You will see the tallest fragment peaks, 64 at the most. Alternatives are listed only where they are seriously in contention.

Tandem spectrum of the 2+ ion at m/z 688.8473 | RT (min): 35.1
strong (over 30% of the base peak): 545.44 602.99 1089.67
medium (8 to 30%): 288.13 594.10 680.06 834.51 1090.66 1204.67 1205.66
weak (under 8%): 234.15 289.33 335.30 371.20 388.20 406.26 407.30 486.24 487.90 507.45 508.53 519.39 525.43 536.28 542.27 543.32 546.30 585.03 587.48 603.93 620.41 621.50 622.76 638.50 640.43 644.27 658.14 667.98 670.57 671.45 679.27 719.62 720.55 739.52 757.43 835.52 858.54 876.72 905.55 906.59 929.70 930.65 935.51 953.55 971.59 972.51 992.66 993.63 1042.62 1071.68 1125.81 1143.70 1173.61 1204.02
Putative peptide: TADPSADVTIATSK (0.99)
Molecular formula: C57H97N15O24
Theoretical neutral mass: 1375.6831 Da
Share of listed intensity explained: 87%
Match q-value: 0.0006
Protein: Mannose-1-phosphate guanylyltransferase (SAMN02745229_02884, A0A1M6A542)
Residues: 51-64
Organism: Butyrivibrio fibrisolvens
Precursor neutral mass: 1375.680 Da
Order not fixed by the main ion series: T1-A2, T12-K14
Peak annotations: 335.30 = y3; 406.26 = y4; 519.39 = y5; 620.41 = y6; 719.62 = y7; 834.51 = y8; 905.55 = y9; 992.66 = y10; 1089.67 = y11; 545.44 = y11++; 1204.67 = y12; 602.99 = y12++; 288.13 = b3; 543.32 = b6; 757.43 = b8; 858.54 = b9; 971.59 = b10; 1042.62 = b11; 1071.68 = y11-H2O; 594.10 = y12-H2O++; 953.55 = b10-H2O; 680.06 = prec-H2O++; 407.30 = y4 isotope; 621.50 = y6 isotope; 720.55 = y7 isotope; 835.52 = y8 isotope; 906.59 = y9 isotope; 972.51 = b10 isotope; 993.63 = y10 isotope; 1090.66 = y11 isotope; 1205.66 = y12 isotope

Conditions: Sample details: medium: YCFA medium. Enzyme: trypsin. Precursor fragmentation: CID. Fragment m/z values are accurate only to about 0.5.